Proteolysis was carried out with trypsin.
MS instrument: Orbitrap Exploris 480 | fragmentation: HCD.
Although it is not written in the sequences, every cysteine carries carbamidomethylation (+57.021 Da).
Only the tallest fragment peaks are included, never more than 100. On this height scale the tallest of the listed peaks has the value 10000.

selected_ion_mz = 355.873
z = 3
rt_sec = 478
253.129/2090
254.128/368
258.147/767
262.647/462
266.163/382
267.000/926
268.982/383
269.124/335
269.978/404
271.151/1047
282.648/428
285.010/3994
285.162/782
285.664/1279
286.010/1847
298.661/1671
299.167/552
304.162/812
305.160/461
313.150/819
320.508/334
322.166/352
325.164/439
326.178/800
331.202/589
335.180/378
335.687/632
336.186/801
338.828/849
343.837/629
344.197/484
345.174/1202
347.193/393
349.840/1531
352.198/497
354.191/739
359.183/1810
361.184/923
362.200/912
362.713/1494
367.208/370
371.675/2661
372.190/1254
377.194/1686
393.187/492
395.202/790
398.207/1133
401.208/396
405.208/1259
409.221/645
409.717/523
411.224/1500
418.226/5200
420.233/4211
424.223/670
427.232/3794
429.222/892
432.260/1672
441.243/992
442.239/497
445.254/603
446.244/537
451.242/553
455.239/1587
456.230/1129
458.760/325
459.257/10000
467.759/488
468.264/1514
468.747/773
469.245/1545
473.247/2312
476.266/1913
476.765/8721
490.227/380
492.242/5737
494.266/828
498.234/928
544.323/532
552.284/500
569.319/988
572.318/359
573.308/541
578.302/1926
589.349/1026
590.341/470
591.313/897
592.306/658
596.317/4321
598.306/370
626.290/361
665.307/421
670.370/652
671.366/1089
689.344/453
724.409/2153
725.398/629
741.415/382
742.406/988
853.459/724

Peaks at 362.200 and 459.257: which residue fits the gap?
For a gap of 97.057, the match is proline (P), with residue mass 97.053.

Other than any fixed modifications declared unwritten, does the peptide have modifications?
No reportable modification.

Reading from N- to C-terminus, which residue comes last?
Lysine, i.e. K.

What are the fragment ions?
y3 +QSK 362.200, y4 +P 459.257, y5 +H 596.317, y5++ 298.661, y6 +K 724.409, y6++ 362.713, y7 +E 853.459, y7++ 427.232, y8++ +V 476.765, y3-H2O 344.197, y3-NH3 345.174, y4-H2O 441.243, y5-H2O 578.302, y6-NH3++ 354.191, y7-H2O++ 418.226, y8-H2O++ 467.759, b5-H2O 589.349, b5-NH3 590.341, b8-H2O++ 451.242, int. PQS 313.150, int. EKH-H2O 377.194, int. EKH 395.202

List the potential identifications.
- LVEKHPQSK (prob. 0.99)

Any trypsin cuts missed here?
No cut occurred after K4, so the count is 1.

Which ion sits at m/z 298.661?
m/z 298.661 represents y5++, namely the last 5 residues (HPQSK), charge 2+.